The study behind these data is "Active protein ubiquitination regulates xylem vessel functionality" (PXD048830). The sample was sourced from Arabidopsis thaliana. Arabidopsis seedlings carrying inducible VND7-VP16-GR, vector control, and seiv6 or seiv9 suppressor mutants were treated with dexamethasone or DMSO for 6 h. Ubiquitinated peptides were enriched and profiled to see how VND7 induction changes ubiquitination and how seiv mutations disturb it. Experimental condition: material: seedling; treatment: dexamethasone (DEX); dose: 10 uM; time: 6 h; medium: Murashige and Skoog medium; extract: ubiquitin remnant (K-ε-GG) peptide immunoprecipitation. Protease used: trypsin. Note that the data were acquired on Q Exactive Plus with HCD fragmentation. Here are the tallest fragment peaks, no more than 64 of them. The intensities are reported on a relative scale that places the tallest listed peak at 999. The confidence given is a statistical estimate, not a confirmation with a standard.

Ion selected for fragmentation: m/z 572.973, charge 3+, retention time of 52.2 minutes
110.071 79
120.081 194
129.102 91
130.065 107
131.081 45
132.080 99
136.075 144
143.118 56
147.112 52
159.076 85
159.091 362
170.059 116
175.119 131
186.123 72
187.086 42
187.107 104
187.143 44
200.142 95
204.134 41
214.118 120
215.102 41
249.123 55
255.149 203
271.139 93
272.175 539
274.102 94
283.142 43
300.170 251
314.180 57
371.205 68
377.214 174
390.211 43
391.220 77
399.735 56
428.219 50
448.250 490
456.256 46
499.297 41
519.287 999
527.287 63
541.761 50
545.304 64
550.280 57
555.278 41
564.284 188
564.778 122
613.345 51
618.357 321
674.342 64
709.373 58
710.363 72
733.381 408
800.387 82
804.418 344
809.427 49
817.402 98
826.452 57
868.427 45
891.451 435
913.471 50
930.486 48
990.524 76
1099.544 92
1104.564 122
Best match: WLAK(+114.04)NVSADVAATTR
Match confidence: 0.99
Modified residues: a diglycine remnant of ubiquitin on K4 | Molecular formula: C74H121N23O24 | Calculated mass: 1715.8955 Da | Bond coverage: 12 of 14 | From protein: Triosephosphate isomerase, cytosolic (CTIMC, P48491) | Organism: Arabidopsis thaliana | Observed mass: 1715.897 Da
Peak identities: 131.081 (internal SA-CO) | 159.076 (internal SA) | 159.091 (Imm-W) | 175.119 (y1) | 186.123 (internal NV-CO) | 187.107 (internal VS) | 214.118 (internal NV) | 215.102 (internal DV) | 272.175 (a2) | 274.102 (internal SAD) | 300.170 (b2) | 314.180 (internal AK(+114.04)) | 371.205 (b3) | 377.214 (y3) | 448.250 (y4) | 456.256 (internal K(+114.04)NV) | 519.287 (y5) | 541.761 (b9-NH3^2) | 550.280 (b9^2) | 613.345 (b4) | 618.357 (y6) | 709.373 (y13^2) | 710.363 (b5-NH3) | 733.381 (y7) | 804.418 (y8) | 809.427 (b6-NH3) | 826.452 (b6) | 891.451 (y9) | 990.524 (y10) | 1099.544 (b9) | 1104.564 (y11)